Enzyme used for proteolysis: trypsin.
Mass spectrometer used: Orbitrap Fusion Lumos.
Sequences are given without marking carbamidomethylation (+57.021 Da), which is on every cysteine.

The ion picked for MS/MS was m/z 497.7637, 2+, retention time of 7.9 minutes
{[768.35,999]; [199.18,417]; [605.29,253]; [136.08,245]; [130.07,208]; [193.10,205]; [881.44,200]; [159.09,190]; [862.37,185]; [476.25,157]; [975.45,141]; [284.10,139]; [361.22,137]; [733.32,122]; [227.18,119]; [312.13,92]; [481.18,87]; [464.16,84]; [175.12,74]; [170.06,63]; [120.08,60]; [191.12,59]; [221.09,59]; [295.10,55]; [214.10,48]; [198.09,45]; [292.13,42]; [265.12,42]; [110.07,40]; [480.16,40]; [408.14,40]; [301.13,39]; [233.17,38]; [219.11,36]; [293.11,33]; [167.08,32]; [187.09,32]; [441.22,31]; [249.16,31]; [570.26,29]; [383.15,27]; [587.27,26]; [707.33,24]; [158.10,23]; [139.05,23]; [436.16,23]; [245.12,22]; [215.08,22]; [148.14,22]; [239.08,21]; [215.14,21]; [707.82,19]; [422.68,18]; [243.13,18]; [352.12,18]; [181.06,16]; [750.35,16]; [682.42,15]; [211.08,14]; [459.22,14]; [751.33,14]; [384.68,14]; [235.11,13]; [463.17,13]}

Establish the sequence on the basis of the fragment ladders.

Given a precursor m/z of 497.7637 and a charge of 2+, the neutral mass equals 993.513 Da.

We read the y series from the C-terminus, starting from water plus a proton (19.018):
y1 175.12: +156.10 = R
y3 361.22: +186.10 = a gap (could be S + V, in either order)
y4 476.25: +115.03 = D
y5 605.29: +129.04 = E
y6 768.35: +163.06 = Y
y7 881.44: +113.09 = L/I
Delta mass, final y ion to intact peptide (MH+): 113.08 = L/I

The steps fix LLYED<186.10>R, where a mass stands for residues that they leave open. I and L are not distinguished.

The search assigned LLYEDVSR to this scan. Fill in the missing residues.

- VS: calculated 186.100, observed 186.10
Its calculated mass is 993.513 Da, and the precursor gives 993.513.

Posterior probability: 99%
Annotated peaks:
768.35 y(6)
199.18 a(2)
605.29 y(5)
136.08 immonium Y
881.44 y(7)
476.25 y(4)
361.22 y(3)
227.18 b(2)
175.12 y(1)
265.12 internal YE-CO
408.14 internal YED
293.11 internal YE
441.22 y(7)^2+
587.27 y(5)-H2O
245.12 y(2)-NH3
750.35 y(6)-H2O
459.22 y(4)-NH3
751.33 y(6)-NH3
384.68 y(6)^2+